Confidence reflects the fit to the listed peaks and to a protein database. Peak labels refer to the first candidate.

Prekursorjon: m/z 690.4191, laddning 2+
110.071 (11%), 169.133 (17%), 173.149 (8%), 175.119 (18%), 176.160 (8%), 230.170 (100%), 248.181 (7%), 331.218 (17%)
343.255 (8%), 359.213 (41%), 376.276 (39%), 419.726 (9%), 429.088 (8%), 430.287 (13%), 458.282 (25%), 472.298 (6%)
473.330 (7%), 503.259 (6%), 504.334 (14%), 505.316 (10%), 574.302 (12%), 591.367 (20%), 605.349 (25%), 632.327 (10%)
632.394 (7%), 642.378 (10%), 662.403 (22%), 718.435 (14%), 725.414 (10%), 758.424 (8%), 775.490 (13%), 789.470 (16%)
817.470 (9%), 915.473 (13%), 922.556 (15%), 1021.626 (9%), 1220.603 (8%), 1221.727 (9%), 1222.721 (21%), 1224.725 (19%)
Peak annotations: y1 376.276, y2 504.334, y3 591.367, y4 662.403, y5 775.490, y6 922.556, y7 1021.626, b1 359.213, b2 458.282, b3 605.349, b4 718.435, b5 789.470, a1 331.218, a2 430.287, whole tag 230.170
Best hit: [TMT6plex]-EVFLASQK[TMT6plex] (confident, 99%)
Modified residues: a TMT 6/10/11-plex tag on the N-terminus and a TMT 6/10/11-plex tag on K8
Backbone bonds with an ion: 7 of 7
From protein: Small ribosomal subunit protein bS16m (Mrps16, D4A7X1)
Species: Rattus norvegicus
Observed mass: 1378.824 Da

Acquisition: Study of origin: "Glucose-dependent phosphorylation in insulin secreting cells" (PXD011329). Sample: Rattus norvegicus. Sample conditions: strain: INS-1E; material: cell lysate; medium: Krebs-Ringer bicarbonate HEPES buffer; multiplexed conditions: high glucose 16.7 mM and low glucose 2.5 mM at 5, 30 and 60 min. Digestion: trypsin. Spectra from LTQ Orbitrap Elite.